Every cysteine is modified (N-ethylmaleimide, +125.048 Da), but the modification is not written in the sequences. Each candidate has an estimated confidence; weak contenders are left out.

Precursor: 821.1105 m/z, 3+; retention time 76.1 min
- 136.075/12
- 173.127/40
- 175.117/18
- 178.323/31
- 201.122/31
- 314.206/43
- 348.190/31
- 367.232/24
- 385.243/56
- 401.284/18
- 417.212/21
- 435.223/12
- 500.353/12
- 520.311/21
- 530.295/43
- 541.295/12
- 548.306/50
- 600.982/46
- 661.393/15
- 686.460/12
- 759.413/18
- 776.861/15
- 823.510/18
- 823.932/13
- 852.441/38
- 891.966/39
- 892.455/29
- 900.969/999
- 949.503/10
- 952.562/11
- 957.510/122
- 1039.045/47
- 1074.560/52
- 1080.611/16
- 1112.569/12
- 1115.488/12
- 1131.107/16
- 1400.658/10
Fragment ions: 175.117 = y1 +R, 401.284 = y3 +LI, 500.353 = y4 +V, 686.460 = y6 +SV, 823.510 = y7 +H, 952.562 = y8 +E, 1080.611 = y9 +Q, 759.413 = y13^2+, 823.932 = y14^2+ +E, 852.441 = y15^2+ +G, 900.969 = y16^2+ +P, 957.510 = y17^2+ +I, 1039.045 = y18^2+ +Y, 1074.560 = y19^2+ +A, 1131.107 = y20^2+ +I, 201.122 = b2 +SI, 314.206 = b3 +I, 385.243 = b4 +A, 548.306 = b5 +Y, 661.393 = b6 +I, 891.966 = y16-18^2+, 892.455 = y16-17^2+, 367.232 = b4-18, 530.295 = b5-18, 173.127 = a2, 520.311 = a5, 348.190 = internal-IAY, 136.075 = Y immonium
Top hit: SIIAYIPGEGH(+15.99)NLQEHSVVLIR (confidence 70%); or something else (confidence 30%)
Observed mass: 2460.310 Da

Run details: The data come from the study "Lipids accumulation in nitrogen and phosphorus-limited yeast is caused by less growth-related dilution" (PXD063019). Species in the dataset: Yarrowia lipolytica and Rhodotorula toruloides. Experimental condition: strain: IFO0880; material: cells; method: label-free data-dependent acquisition, Orbitrap Fusion Lumos. Proteolysis: trypsin. Fragmentation technique: HCD.